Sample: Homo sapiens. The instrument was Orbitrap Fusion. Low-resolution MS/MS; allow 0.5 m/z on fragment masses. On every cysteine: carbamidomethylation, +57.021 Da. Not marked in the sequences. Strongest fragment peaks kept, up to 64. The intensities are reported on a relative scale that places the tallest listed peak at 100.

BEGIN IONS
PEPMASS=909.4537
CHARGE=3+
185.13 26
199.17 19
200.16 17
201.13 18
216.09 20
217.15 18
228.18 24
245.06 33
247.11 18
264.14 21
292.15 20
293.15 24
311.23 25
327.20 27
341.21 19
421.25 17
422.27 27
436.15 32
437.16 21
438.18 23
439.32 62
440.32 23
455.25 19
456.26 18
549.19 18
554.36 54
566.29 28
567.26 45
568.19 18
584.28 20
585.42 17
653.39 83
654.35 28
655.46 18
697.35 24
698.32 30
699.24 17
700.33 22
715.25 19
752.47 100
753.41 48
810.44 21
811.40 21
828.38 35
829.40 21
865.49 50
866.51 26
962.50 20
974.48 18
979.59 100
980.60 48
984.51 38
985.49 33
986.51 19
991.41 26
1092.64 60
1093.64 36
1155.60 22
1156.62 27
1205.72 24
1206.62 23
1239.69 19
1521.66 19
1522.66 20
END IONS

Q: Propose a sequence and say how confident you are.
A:
1. QYYEMLYNTADELLNLVVDQGVK(+8) (prob. 99%)

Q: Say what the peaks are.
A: a2 = 264.14, b2 = 292.15, y3 = 311.23, y6^2 = 327.20, y4-H2O = 421.25, y4-NH3 = 422.27, b3-NH3 = 438.18, y4 = 439.32, y4+i = 440.32, b3 = 455.25, y5 = 554.36, b4-H2O = 566.29, b4-NH3 = 567.26, b4-NH3+i = 568.19, b4 = 584.28, y6 = 653.39, y6+i = 654.35, b5 = 715.25, y7 = 752.47, y7+i = 753.41, b6-H2O = 810.44, b6 = 828.38, b6+i = 829.40, y8 = 865.49, y8+i = 866.51, y9-NH3 = 962.50, b7-NH3 = 974.48, y9 = 979.59, y9+i = 980.60, b7 = 991.41, y10 = 1092.64, y10+i = 1093.64, y11 = 1205.72, b12 = 1521.66, b12+i = 1522.66

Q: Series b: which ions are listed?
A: b2, b3, b4, b5, b6, b7 and b12.

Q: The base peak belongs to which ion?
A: The ion observed at m/z 979.59 is y9. It represents the last 9 residues (NLVVDQGVK), charge 1+.

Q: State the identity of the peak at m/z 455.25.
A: The signal at m/z 455.25 corresponds to b3, namely the first 3 residues (QYY), charge 1+.

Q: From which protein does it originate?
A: Exocyst complex component 4 (EXOC4, Q96A65), residues 897 to 919.